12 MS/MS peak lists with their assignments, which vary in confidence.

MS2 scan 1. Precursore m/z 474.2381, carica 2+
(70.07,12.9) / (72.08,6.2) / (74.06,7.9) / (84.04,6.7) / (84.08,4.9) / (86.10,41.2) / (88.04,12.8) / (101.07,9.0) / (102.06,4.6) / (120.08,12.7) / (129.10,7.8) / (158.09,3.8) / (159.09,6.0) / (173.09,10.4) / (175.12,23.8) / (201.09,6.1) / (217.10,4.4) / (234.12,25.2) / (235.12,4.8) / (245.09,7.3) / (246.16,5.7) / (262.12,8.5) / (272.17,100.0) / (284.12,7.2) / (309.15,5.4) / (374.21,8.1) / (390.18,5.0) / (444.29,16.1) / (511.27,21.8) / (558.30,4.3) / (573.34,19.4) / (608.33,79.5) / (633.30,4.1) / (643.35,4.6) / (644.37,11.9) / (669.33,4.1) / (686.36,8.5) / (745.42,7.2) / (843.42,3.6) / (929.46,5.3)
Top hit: NFQK[Carbamyl]DPR
Probability: 85%
PTMs: carbamylation on K4
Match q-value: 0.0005
From protein: Beta-alanine--pyruvate aminotransferase (bauA, Q9I700)
Protein positions: 29-35
Protein's organism: Pseudomonas aeruginosa
Residues whose order the peaks leave open: N1-F2, K4-D5
Assignments:
* 175.12 = y1
* 272.17 = y2
* 558.30 = y4
* 686.36 = y5
* 262.12 = b2
* 390.18 = b3
* 158.09 = y1-NH3
* 669.33 = y5-NH3
* 245.09 = b2-NH3
* 234.12 = a2
* 70.07 = immonium P
* 84.04 = immonium Q-NH3
* 88.04 = immonium D
* 101.07 = immonium Q
* 120.08 = immonium F

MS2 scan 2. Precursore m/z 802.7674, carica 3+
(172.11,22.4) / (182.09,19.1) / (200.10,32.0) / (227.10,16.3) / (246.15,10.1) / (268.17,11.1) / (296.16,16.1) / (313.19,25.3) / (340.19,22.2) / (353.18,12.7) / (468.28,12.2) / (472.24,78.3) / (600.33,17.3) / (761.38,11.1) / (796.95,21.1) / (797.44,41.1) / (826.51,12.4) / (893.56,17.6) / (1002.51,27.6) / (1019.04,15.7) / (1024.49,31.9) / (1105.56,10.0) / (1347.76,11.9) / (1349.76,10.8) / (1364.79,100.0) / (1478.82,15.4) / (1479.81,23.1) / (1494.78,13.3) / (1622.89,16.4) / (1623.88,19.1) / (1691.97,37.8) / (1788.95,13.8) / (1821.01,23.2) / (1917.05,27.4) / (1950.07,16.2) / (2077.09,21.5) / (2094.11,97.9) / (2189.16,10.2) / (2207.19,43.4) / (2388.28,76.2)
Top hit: QAIGSEEVIDVRPADLIKPELN
Probability: 99%
PTMs: none
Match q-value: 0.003
Residues whose order the peaks leave open: Q1-A2, V11-D15, P19-E20, L21-N22
Assignments:
* 246.15 = y2
* 472.24 = y4
* 600.33 = y5
* 826.51 = y7
* 1364.79 = y12
* 1479.81 = y13
* 796.95 = y14²⁺
* 1691.97 = y15
* 1821.01 = y16
* 1950.07 = y17
* 1019.04 = y18²⁺
* 2094.11 = y19
* 2207.19 = y20
* 200.10 = b2
* 313.19 = b3
* 1347.76 = y12-NH3
* 2077.09 = y19-NH3
* 2189.16 = y20-H2O
* 182.09 = b2-H2O
* 296.16 = b3-NH3
* 353.18 = b4-NH3
* 1024.49 = b10-H2O
* 1788.95 = b17-H2O
* 1917.05 = b18-H2O
* 172.11 = a2
* 227.10 = internal PE
* 340.19 = internal PEL
* 468.28 = internal IKPE

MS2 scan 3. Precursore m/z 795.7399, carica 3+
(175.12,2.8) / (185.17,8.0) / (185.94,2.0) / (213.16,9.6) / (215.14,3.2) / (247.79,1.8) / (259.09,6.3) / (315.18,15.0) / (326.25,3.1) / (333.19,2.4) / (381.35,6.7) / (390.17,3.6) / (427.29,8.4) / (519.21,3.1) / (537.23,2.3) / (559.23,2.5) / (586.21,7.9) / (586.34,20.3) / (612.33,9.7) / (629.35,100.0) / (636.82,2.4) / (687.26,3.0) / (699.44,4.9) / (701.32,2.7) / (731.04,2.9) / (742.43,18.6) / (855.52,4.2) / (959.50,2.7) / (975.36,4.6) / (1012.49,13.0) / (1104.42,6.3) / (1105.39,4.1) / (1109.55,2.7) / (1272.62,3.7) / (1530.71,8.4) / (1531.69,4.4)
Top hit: LVITPNDGSDPYEELIPK[Carbamyl]WR
Probability: 90%
PTMs: carbamylation on K18
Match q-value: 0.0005
From protein: DNA-directed RNA polymerase subunit beta' (rpoC, Q9HWC9)
Protein positions: 1175-1194
Protein's organism: Pseudomonas aeruginosa
Residues whose order the peaks leave open: L1-V2, P5-D10, P17-W19
Assignments:
* 175.12 = y1
* 629.35 = y4
* 315.18 = y4²⁺
* 742.43 = y5
* 855.52 = y6
* 213.16 = b2
* 326.25 = b3
* 427.29 = b4
* 1012.49 = b10
* 1109.55 = b11
* 1272.62 = b12
* 1530.71 = b14
* 612.33 = y4-NH3
* 185.17 = a2
* 215.14 = internal IT
* 259.09 = internal EE
* 390.17 = internal PYE
* 519.21 = internal PYEE
* 586.21 = internal PNDGSD

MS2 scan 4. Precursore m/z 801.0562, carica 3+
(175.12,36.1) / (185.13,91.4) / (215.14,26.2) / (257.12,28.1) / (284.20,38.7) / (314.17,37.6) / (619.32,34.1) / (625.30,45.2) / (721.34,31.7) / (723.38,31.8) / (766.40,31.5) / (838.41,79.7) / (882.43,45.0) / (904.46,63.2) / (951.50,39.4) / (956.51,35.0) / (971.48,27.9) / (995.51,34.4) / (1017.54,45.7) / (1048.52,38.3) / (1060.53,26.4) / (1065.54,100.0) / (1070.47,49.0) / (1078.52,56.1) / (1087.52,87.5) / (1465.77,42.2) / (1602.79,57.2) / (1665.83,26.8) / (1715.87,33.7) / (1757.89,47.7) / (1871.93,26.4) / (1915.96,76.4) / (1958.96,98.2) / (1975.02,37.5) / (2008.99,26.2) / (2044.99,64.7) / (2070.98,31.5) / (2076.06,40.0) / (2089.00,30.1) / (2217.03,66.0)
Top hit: ALEESNYELEGK[Carbamyl]IKEWYEK
Probability: 85%
PTMs: carbamylation on K12
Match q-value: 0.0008
From protein: Keratin, type I cytoskeletal 10 (KRT10, P13645)
Protein positions: 166-184
Protein's organism: Homo sapiens
Residues whose order the peaks leave open: A1-L2, Y7-E8, L9-K12, K14-E15, W16-K19
Assignments:
* 625.30 = y4
* 882.43 = y6
* 995.51 = y7
* 1465.77 = y11
* 1757.89 = y13
* 1871.93 = y14
* 1958.96 = y15
* 2217.03 = y17
* 185.13 = b2
* 314.17 = b3
* 971.48 = y15-NH3²⁺
* 2070.98 = y16-NH3

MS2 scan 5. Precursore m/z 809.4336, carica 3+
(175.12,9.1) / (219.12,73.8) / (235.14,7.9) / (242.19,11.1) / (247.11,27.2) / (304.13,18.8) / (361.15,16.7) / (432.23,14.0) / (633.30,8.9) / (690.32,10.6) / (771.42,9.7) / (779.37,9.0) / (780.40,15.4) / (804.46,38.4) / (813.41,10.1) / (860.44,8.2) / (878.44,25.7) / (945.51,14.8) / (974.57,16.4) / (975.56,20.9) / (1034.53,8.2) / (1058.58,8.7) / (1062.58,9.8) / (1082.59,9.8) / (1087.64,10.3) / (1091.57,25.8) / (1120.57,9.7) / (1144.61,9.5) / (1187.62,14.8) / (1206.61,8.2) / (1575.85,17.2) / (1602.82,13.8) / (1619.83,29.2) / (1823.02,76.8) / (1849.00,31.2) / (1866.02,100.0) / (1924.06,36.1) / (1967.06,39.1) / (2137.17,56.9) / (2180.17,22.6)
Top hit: M[Oxidation]VGGVTPGK[Carbamyl]GGTTHLGLPVFNTVK
Probability: 35%
Assignments:
* 804.46 = y7
* 974.57 = y9
* 1087.64 = y10
* 1866.02 = y18
* 1967.06 = y19
* 2180.17 = y22
* 247.11 = b2
* 304.13 = b3
* 361.15 = b4
* 860.44 = b18²⁺
* 1849.00 = y18-NH3
* 219.12 = a2

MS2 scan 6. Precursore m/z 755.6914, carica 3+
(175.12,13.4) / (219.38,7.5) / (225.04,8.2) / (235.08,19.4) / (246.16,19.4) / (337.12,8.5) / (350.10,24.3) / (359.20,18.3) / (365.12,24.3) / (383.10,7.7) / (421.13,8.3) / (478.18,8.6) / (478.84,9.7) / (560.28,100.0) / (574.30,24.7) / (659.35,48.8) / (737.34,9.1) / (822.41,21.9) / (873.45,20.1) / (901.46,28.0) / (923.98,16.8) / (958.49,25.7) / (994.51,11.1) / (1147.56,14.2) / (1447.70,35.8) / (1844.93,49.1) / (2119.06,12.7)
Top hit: M[Oxidation]SDAPLREPSEYGTGK[Carbamyl]QPSR
Probability: 30%
Assignments:
* 175.12 = y1
* 359.20 = y3
* 873.45 = y8
* 1844.93 = y16
* 958.49 = y17²⁺
* 235.08 = b2
* 350.10 = b3
* 421.13 = b4
* 1147.56 = y10-H2O

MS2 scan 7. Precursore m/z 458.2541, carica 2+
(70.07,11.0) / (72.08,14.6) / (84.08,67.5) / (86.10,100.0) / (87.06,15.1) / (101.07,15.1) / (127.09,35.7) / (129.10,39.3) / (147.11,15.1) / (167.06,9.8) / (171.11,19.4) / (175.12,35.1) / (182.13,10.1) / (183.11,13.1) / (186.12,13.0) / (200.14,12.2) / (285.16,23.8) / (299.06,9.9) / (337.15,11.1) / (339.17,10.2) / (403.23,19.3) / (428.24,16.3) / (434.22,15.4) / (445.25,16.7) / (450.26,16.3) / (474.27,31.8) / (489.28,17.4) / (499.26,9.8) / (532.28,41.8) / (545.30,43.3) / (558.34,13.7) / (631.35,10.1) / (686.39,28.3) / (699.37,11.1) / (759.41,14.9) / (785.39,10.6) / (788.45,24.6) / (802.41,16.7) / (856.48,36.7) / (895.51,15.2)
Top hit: LGNVDAK[Carbamyl]R
Probability: 90%
PTMs: carbamylation on K7
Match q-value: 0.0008
From protein: GDP-mannose 4,6-dehydratase (gmd, Q51366)
Protein positions: 211-218
Protein's organism: Pseudomonas aeruginosa
Residues whose order the peaks leave open: D5-K7
Assignments:
* 175.12 = y1
* 532.28 = y4
* 631.35 = y5
* 802.41 = y7
* 171.11 = b2
* 285.16 = b3
* 785.39 = y7-NH3
* 72.08 = immonium V
* 86.10 = immonium L/I
* 87.06 = immonium N

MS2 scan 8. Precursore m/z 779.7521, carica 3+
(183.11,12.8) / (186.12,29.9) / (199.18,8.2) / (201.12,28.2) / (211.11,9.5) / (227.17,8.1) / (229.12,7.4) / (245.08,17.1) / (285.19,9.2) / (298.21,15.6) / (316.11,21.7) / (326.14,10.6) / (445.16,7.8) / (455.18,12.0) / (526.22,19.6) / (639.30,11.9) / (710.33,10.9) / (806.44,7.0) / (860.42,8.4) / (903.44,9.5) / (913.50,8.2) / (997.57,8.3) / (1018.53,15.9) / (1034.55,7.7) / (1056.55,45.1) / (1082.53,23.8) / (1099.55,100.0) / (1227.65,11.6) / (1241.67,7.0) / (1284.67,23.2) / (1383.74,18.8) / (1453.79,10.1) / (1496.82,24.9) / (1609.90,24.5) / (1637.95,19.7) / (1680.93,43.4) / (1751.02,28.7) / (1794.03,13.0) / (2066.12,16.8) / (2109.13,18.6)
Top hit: EVDEALALLVGK[Carbamyl]PVGAQDEKGR
Probability: 45%
Other contenders: EVDEALALLVGKPVGAQDEK[Carbamyl]GR, probability 35%
Assignments under the best match:
* 860.42 = y8
* 1056.55 = y10
* 1227.65 = y11
* 1284.67 = y12
* 1383.74 = y13
* 1496.82 = y14
* 1609.90 = y15
* 1680.93 = y16
* 1794.03 = y17
* 2109.13 = y20
* 229.12 = b2
* 211.11 = b2-H2O
* 326.14 = b3-H2O
* 455.18 = b4-H2O
* 526.22 = b5-H2O
* 639.30 = b6-H2O
* 710.33 = b7-H2O
* 201.12 = a2
* 186.12 = internal KG
* 199.18 = internal LL-CO
* 227.17 = internal LL
* 245.08 = internal DE
* 298.21 = internal LAL
* 316.11 = internal DEA

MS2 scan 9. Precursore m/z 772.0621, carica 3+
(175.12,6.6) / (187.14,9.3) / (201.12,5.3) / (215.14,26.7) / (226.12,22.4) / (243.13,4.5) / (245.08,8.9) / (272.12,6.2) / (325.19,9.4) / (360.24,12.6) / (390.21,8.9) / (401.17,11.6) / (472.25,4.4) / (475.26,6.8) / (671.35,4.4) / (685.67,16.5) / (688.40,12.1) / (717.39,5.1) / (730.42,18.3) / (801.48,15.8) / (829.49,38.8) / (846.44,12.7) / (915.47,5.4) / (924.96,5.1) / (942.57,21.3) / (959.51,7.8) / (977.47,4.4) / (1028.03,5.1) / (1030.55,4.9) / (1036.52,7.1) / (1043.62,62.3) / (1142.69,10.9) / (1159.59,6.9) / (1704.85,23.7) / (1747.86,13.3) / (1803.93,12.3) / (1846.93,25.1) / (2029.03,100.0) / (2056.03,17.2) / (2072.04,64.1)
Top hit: EIPQVC[Carbamidomethyl]GSLK[Carbamyl]EALEELDKGR
Probability: 75%
Assignments:
* 175.12 = y1
* 360.24 = y3
* 475.26 = y4
* 717.39 = y6
* 846.44 = y7
* 959.51 = y8
* 1030.55 = y9
* 1159.59 = y10
* 1747.86 = y15
* 1846.93 = y16
* 2072.04 = y18
* 1036.52 = y18²⁺
* 243.13 = b2
* 915.47 = y16-NH3²⁺
* 1028.03 = y18-NH3²⁺
* 215.14 = a2
* 325.19 = internal PQV

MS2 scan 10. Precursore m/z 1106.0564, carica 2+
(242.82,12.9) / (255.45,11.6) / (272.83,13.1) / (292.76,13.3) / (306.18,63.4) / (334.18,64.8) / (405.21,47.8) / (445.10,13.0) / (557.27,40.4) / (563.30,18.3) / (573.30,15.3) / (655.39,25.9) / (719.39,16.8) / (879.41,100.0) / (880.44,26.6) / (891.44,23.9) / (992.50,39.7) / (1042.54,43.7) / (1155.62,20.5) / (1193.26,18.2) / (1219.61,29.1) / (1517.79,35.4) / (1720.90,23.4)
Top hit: [Carbamidomethyl]-IYASTTNALINTGDGVGM[Oxidation]ALR
Probability: 40%
Assignments:
* 563.30 = y5
* 719.39 = y7
* 891.44 = y9
* 1517.79 = y15
* 334.18 = b2
* 405.21 = b3
* 879.41 = b8
* 992.50 = b9
* 655.39 = y7-CH4SO
* 306.18 = a2

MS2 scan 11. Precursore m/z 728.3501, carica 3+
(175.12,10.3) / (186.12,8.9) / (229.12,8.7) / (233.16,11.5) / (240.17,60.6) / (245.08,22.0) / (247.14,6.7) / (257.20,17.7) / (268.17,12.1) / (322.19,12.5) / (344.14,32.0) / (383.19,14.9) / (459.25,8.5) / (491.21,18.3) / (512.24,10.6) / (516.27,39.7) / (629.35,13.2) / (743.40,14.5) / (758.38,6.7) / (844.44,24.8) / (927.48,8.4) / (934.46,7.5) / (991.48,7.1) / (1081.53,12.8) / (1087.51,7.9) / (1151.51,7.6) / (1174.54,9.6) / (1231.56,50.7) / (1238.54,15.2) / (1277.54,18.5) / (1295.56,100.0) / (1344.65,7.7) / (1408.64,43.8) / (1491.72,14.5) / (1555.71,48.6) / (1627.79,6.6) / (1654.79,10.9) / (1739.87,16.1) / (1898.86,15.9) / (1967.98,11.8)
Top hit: [Carbamyl]-KIDEVFIGSC[Carbamidomethyl]M[Oxidation]TNIGHFR
Probability: 80%
Other contenders: K[Carbamyl]IDEVFIGSC[Carbamidomethyl]M[Oxidation]TNIGHFR, probability 10%
From protein: Aconitate hydratase B (acnB, Q9I2V5)
Protein positions: 704-721
Protein's organism: Pseudomonas aeruginosa
Assignments under the best match:
* 175.12 = y1
* 322.19 = y2
* 459.25 = y3
* 516.27 = y4
* 629.35 = y5
* 743.40 = y6
* 844.44 = y7
* 991.48 = y8
* 1151.51 = y9
* 1238.54 = y10
* 1295.56 = y11
* 1408.64 = y12
* 1555.71 = y13
* 1654.79 = y14
* 1898.86 = y16
* 927.48 = y8-CH4SO
* 1087.51 = y9-CH4SO
* 1174.54 = y10-CH4SO
* 1231.56 = y11-CH4SO
* 1277.54 = y11-H2O
* 1344.65 = y12-CH4SO
* 1491.72 = y13-CH4SO
* 268.17 = b2-NH3
* 383.19 = b3-NH3
* 512.24 = b4-NH3
* 758.38 = b6-NH3
* 257.20 = a2
* 229.12 = internal ID
* 245.08 = internal DE
* 247.14 = internal VF
* 344.14 = internal DEV
* 491.21 = internal DEVF

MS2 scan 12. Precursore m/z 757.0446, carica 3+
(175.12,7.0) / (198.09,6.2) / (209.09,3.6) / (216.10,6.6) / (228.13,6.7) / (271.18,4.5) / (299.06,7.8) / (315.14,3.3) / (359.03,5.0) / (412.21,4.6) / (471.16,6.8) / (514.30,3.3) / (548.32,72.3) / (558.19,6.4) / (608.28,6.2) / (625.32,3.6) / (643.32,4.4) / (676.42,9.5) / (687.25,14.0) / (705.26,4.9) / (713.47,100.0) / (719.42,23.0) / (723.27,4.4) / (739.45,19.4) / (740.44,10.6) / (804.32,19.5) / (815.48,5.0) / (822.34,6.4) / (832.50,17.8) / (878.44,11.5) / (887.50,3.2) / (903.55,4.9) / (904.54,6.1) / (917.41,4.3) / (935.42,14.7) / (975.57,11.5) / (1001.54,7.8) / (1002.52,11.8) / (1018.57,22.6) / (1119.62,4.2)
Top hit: EPDM[Oxidation]SFVINTTDALK[Carbamyl]PYLR
Probability: 90%
PTMs: oxidation on M4 and carbamylation on K15
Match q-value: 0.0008
From protein: UDP-N-acetyl-D-glucosamine 6-dehydrogenase (wbpA, G3XD94)
Protein positions: 105-123
Protein's organism: Pseudomonas aeruginosa
Residues whose order the peaks leave open: E1-F6, N9-T10, P16-L18
Assignments:
* 175.12 = y1
* 548.32 = y4
* 719.42 = y5
* 832.50 = y6
* 903.55 = y7
* 1018.57 = y8
* 1119.62 = y9
* 723.27 = b6
* 822.34 = b7
* 935.42 = b8
* 271.18 = y2-NH3
* 815.48 = y6-NH3
* 1001.54 = y8-NH3
* 209.09 = b2-H2O
* 471.16 = b4-H2O
* 558.19 = b5-H2O
* 705.26 = b6-H2O
* 804.32 = b7-H2O
* 917.41 = b8-H2O
* 198.09 = internal NT-H2O
* 216.10 = internal NT
* 228.13 = internal IN

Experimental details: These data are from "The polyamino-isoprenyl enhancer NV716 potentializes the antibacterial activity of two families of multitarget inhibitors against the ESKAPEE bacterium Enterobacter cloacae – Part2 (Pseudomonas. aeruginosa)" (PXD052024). Organism of origin: Pseudomonas aeruginosa BWHPSA046. The proteins had been digested by trypsin. Spectra were acquired on Q Exactive Plus. Fragment m/z values are singly charged equivalents where a charge could be assigned, and as recorded otherwise.